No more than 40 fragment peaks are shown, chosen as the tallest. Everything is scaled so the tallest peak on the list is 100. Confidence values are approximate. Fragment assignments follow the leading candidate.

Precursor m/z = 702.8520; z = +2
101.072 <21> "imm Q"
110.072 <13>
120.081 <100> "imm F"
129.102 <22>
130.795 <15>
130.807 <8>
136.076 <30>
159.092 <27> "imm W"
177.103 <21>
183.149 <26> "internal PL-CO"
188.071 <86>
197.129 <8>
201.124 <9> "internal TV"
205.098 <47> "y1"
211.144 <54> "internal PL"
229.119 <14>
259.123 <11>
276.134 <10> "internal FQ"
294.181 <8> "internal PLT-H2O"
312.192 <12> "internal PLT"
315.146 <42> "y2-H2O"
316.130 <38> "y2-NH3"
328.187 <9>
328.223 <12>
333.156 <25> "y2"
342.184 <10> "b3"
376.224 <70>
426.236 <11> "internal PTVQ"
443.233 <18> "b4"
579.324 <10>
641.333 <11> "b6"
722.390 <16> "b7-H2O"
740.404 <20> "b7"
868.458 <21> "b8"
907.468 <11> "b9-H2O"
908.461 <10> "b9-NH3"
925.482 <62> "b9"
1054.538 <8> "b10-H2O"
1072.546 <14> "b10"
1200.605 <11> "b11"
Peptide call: MPLTPTVQGFQW (98%)
PTMs: none; Theoretical neutral mass: 1403.6908 Da; Mass error: -0.9 ppm; Explained intensity: 66%; Bond coverage: 8 of 11; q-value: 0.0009

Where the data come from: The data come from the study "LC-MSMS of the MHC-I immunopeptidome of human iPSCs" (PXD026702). Sampled organism(s): Homo sapiens. The study profiles MHC class I-presented peptides of human induced pluripotent stem cells to find pluripotency-associated peptides that could serve as shared tumor-specific antigens. Three iPSC lines were analysed either untreated or after interferon gamma treatment to raise MHC-I levels, each in two technical injections. No enzymatic digestion preceded the measurement of these peptides. The spectra were recorded on Q Exactive HF.